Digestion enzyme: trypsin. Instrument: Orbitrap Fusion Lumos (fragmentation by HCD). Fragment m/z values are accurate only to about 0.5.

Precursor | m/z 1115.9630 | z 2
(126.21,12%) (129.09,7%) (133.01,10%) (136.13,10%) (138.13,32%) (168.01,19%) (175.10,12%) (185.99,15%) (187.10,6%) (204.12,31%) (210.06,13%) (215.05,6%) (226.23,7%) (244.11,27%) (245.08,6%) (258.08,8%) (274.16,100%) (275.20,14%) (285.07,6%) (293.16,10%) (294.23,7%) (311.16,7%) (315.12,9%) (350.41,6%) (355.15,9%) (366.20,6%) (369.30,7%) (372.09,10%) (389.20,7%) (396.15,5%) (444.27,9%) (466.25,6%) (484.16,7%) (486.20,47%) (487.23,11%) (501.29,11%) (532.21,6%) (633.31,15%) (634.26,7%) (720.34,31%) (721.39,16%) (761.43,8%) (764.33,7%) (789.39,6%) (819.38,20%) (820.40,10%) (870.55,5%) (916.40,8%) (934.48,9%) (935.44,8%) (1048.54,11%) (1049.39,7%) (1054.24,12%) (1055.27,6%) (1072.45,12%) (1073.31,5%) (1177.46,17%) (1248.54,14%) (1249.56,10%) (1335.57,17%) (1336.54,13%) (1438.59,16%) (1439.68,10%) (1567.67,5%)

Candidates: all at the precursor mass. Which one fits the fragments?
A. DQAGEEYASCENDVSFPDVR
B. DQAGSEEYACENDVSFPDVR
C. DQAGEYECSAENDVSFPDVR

C. Totals of matched b and y ions: 16 for A, 14 for B and 19 for C.

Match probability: 99%
Ion assignments:
* 175.10 = y1 +R
* 274.16 = y2 +V
* 389.20 = y3 +D
* 486.20 = y4 +P
* 633.31 = y5 +F
* 720.34 = y6 +S
* 819.38 = y7 +V
* 934.48 = y8 +D
* 1048.54 = y9 +N
* 1177.46 = y10 +E
* 1248.54 = y11 +A
* 1335.57 = y12 +S
* 1438.59 = y13 +C
* 1567.67 = y14 +E
* 244.11 = b2 +DQ
* 315.12 = b3 +A
* 372.09 = b4 +G
* 501.29 = b5 +E
* 1054.24 = b10
* 916.40 = y8-H2O
* 355.15 = b4-NH3
* 484.16 = b5-NH3
* 136.13 = immonium Y
* 487.23 = y4 M+1
* 634.26 = y5 M+1
* 721.39 = y6 M+1
* 820.40 = y7 M+1
* 1049.39 = y9 M+1
* 1055.27 = b10 M+1
* 1249.56 = y11 M+1
* 1336.54 = y12 M+1
* 1439.68 = y13 M+1